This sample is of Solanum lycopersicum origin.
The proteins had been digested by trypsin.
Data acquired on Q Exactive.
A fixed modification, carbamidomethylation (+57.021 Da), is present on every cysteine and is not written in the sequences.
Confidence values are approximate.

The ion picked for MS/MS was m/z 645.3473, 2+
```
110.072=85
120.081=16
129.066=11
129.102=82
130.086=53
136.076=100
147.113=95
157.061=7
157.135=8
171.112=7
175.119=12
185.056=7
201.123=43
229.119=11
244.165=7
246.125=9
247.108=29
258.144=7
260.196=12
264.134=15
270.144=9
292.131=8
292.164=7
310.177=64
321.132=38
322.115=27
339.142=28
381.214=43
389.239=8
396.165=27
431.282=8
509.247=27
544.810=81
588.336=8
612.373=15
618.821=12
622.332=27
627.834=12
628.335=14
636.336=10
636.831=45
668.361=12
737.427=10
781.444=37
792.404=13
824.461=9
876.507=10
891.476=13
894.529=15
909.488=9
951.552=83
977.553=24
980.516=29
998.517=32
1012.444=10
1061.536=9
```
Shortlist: {"SNHGLLSTVAYK": 0.99}
Mods: none
Precursor error: +1.9 ppm
Matched intensity: 76%
Bond coverage: 8 of 11
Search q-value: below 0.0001
Measured neutral mass: 1288.680 Da
Order taken from the database: S1-N2, S7-V9
Identified fragments: H immonium at 110.072 | y1-H2O+ at 129.102 | y1-NH3+ at 130.086 | Y immonium at 136.076 | y1+ at 147.113 | int GL at 171.112 | b2-NH3+ at 185.056 | int LS at 201.123 | y2-H2O+ at 292.164 | y2+ at 310.177 | b3-H2O+ at 321.132 | b3-NH3+ at 322.115 | b3+ at 339.142 | y3+ at 381.214 | b4+ at 396.165 | b5+ at 509.247 | y10++ at 544.810 | b6+ at 622.332 | precursor-H2O++ at 636.336 | precursor-NH3++ at 636.831 | y6+ at 668.361 | y7+ at 781.444 | b8-H2O+ at 792.404 | b9-H2O+ at 891.476 | y8+ at 894.529 | b9+ at 909.488 | y9+ at 951.552 | b10+ at 980.516